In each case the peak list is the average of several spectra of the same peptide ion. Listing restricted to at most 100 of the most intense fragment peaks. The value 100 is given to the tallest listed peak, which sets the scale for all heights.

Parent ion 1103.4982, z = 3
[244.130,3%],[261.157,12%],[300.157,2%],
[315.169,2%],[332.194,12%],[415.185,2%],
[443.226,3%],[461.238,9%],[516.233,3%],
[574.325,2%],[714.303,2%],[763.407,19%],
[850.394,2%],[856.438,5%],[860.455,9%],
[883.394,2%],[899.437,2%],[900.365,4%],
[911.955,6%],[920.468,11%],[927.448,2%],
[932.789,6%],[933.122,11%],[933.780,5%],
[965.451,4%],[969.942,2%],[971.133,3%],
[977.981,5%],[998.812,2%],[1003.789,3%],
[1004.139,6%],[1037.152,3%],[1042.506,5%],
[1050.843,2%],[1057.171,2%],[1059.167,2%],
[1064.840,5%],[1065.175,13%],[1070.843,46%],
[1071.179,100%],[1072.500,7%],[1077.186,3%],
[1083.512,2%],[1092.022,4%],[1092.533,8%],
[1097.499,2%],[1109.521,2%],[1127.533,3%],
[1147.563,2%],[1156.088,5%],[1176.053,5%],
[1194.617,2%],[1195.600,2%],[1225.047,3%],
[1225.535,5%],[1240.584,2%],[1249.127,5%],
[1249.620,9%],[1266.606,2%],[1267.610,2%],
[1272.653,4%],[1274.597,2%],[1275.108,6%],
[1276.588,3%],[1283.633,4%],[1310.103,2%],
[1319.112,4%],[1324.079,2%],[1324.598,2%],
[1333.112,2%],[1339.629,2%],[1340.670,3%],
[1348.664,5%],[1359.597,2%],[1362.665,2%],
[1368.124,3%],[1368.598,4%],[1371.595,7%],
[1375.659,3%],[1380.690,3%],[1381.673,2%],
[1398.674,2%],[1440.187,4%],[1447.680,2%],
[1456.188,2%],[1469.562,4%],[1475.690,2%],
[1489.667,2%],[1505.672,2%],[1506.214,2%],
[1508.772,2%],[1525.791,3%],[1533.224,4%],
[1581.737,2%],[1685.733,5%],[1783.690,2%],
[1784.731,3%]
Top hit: AEVDTES[Phospho]GEKVEDQGEPRPSLDAGSAIEANK [0.95]
Theoretical neutral mass: 3307.4729 Da | Bonds covered: 17 of 30
Marked peaks: prec-H3PO4^3+ isotope 1071.18 | prec-H3PO4^3+ 1070.84 | y(15)^2+ 763.41 | y(3) 332.19 | y(2) 261.16 | y(18)^2+ 920.47 | y(9) 860.46 | y(4) 461.24 | y(24)^2+ isotope 1249.62 | y(21)^2+ isotope 1092.53 | b(13)-H3PO4 1371.60 | y(18)-NH3^2+ 911.96 | y(28)^3+ isotope 1004.14 | y(20)^2+ 1042.51 | b(22)^2+ isotope 1225.54 | y(17)^2+ 856.44 | b(22)-H3PO4^2+ 1176.05 | y(22)^2+ 1156.09 | b(16)-H3PO4 1685.73 | y(19)^2+ 977.98 | y(24)^2+ 1249.13 | b(28)-H3PO4^2+ 1440.19 | b(9)-H3PO4 900.37 | y(21)^2+ 1092.02 | b(13) 1469.56 | y(13) 1272.65 | y(25)-H3PO4^2+ 1283.63 | b(26)-H3PO4^2+ 1319.11 | y(2)-NH3 244.13 | b(27)-H3PO4^2+ 1375.66 | b(11)-H3PO4 1127.53 | b(5) 516.23 | y(4)-H2O 443.23 | y(15) 1525.79 | b(22)^2+ 1225.05 | y(28)^3+ 1003.79 | b(29)-H3PO4^2+ 1475.69 | b(18)-H3PO4^2+ 969.94 | b(7)-H3PO4 714.30 | b(16) 1783.69 | prec-H2O^3+ 1097.50 | y(5) 574.33 | b(4) 415.19 | y(28)-H3PO4^2+ 1456.19 | y(27)-H3PO4^2+ 1398.67 | b(3) 300.16 | b(25)-NH3^2+ isotope 1324.60 | b(26)-NH3^2+ 1359.60 | y(22)-NH3^2+ 1147.56 | y(15)-NH3 1508.77 | y(27)^2+ 1447.68 | b(25)-NH3^2+ 1324.08 | y(3)-NH3 315.17 | y(21)-NH3^2+ 1083.51

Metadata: Origin (species): Mus musculus. Frag. method: HCD.